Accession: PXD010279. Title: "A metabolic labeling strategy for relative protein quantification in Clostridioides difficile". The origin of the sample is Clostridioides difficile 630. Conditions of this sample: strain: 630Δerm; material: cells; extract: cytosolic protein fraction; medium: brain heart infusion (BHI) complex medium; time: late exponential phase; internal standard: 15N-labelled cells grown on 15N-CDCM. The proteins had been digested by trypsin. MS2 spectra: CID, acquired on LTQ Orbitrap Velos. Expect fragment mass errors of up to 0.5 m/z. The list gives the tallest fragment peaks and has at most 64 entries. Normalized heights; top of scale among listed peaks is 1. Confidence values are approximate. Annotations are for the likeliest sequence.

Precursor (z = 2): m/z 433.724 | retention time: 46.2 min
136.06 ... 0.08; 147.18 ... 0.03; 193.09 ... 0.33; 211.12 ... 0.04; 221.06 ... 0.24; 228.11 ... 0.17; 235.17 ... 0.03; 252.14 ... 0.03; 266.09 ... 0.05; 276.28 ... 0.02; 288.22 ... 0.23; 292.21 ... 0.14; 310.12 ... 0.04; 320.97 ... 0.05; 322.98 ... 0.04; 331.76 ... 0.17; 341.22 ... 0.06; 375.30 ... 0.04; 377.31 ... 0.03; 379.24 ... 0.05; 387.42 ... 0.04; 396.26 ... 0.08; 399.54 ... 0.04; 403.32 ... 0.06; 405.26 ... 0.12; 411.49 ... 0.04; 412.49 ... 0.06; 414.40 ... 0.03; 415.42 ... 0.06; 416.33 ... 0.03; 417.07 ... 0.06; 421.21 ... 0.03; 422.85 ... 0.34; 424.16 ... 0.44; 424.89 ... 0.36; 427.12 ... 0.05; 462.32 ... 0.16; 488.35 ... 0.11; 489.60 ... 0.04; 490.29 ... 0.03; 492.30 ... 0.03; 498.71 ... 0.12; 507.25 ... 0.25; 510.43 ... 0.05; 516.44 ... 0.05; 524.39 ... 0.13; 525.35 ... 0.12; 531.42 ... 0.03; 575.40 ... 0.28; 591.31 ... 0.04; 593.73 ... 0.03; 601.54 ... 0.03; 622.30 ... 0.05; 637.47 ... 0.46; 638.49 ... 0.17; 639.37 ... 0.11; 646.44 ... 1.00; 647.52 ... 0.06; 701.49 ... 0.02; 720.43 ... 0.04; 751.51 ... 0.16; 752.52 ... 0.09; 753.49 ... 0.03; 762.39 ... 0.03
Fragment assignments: y1 (147.18); y2 (276.28); y3 (462.32); y4 (575.40); y4^2+ (288.22); y5 (646.44); b2 (221.06); b3 (292.21); b4 (405.26); b5 (591.31); b6 (720.43); y6-H2O^2+ (396.26); a2 (193.09); a4 (377.31); precursor-H2O^2+ (424.89); imm(Y) (136.06); y5 isotope (647.52)
Best match: GYALWEK 95%
PTMs: none
Molecular formula: C42H59N9O11
Intensity explained: 44%
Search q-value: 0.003
Species: Clostridioides difficile
Observed mass: 865.433 Da
Termini: one end was not made by the enzyme
Order not shown by the fragments: G1-Y2